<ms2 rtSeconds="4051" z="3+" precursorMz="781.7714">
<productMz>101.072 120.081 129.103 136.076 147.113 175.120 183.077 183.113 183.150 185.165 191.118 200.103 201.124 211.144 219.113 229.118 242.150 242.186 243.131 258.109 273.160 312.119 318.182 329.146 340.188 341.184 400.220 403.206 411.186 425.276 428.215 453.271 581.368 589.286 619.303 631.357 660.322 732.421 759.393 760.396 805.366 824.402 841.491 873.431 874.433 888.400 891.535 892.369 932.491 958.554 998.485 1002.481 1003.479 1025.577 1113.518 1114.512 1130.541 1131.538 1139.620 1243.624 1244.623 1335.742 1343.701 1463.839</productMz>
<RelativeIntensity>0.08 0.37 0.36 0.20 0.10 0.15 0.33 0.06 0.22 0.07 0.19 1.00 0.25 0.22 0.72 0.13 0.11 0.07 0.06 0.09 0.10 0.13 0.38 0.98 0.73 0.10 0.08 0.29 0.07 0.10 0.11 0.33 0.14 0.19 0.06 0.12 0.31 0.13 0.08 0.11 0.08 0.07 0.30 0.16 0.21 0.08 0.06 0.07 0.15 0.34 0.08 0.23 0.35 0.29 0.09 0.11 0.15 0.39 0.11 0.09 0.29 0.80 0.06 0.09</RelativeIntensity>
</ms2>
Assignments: 175.120 -> y1 +R; 631.357 -> y5; 841.491 -> y7 +PL; 1025.577 -> y9 +PS; 1139.620 -> y10 +N; 1335.742 -> y12 +PV; 1463.839 -> y13 +K; 732.421 -> y13^2; 958.554 -> y17^2; 200.103 -> b2 +AQ; 329.146 -> b3 +E; 428.215 -> b4 +V; 183.077 -> b2-NH3; 312.119 -> b3-NH3; 411.186 -> b4-NH3; 400.220 -> a4; 340.188 -> internal PIE; 453.271 -> internal PIEI; 581.368 -> internal PIEIK; 101.072 -> Q immonium
Suggested sequence: AQEVPIEIKPVNPSPLSQLQR
Estimated confidence: secure, 99%
Modified residues: none
Chemical formula: C104H175N29O32
Theoretical neutral mass: 2342.2958 Da
Mass error: -1.5 ppm
Protein match: Acyl-coenzyme A thioesterase 8 (ACOT8, O14734)
Residues: 180-200
Taxon: Homo sapiens
Neutral mass: 2342.292 Da
Order not shown by the fragments: A1-Q2, P5-I8, P10-V11, P13-S14, P15-L16, S17-Q20
Probable co-eluting peptide: FAVLQENVAWGNGR/2 at m/z 780.90, with 219.113 -> b2; 318.182 -> b3; 403.206 -> y4; 589.286 -> y5; 660.322 -> y6; 759.393 -> y7; 873.431 -> y8; 1002.481 -> y9; 1130.541 -> y10; 1243.624 -> y11

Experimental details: The sample was prepared from Homo sapiens. Which fragmentation method? HCD.